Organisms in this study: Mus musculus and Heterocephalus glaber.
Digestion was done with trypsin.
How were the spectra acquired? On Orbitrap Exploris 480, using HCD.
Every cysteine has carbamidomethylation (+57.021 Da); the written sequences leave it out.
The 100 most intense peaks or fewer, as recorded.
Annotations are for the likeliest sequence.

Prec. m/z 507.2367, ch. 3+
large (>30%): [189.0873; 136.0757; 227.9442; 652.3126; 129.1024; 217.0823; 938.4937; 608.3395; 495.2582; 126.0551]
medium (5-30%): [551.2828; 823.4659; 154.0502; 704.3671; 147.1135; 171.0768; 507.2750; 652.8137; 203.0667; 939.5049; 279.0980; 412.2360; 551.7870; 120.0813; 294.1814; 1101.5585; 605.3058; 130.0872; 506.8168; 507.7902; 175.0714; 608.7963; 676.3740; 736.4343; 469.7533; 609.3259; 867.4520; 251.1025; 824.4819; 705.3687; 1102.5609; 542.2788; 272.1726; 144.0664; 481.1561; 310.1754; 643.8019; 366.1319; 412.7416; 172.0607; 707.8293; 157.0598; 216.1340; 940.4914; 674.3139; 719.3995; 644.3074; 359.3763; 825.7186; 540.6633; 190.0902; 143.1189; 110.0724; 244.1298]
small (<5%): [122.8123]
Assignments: 189.09 is a2; 136.08 is Y immonium; 652.31 is y11 2+; 129.10 is y1-H2O; 217.08 is b2; 938.49 is y8; 608.34 is y5; 495.26 is y4; 551.28 is y9 2+; 823.47 is y7; 147.11 is y1; 652.81 is y11 2+ isotope; 203.07 is int SD; 939.50 is y8 isotope; 279.10 is int DY; 412.24 is y7 2+; 551.79 is y9 2+ isotope; 120.08 is F immonium; 294.18 is y2; 1101.56 is y9; 130.09 is y1-NH3; 175.07 is int SD-CO; 608.80 is y10 2+; 736.43 is y6; 469.75 is y8 2+; 251.10 is int DY-CO; 1102.56 is y9 isotope; 542.28 is y9-H2O 2+; 481.16 is int SDYD; 643.80 is y11-NH3 2+; 366.13 is int SDY; 412.74 is y7 2+ isotope; 707.83 is y12-H2O 2+; 216.13 is int SK; 644.31 is y11-NH3 2+ isotope; 190.09 is a2 isotope
Ranking:
1) SESDYDSKLSNFK [confident, 99%]
PTMs: none
Molecular formula: C65H98N16O26
Matched intensity: 68%
Bond coverage: 10 of 12
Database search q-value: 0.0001
Species: Heterocephalus glaber
Observed mass: 1518.688 Da
Order not shown by the fragments: S1-E2, S10-N11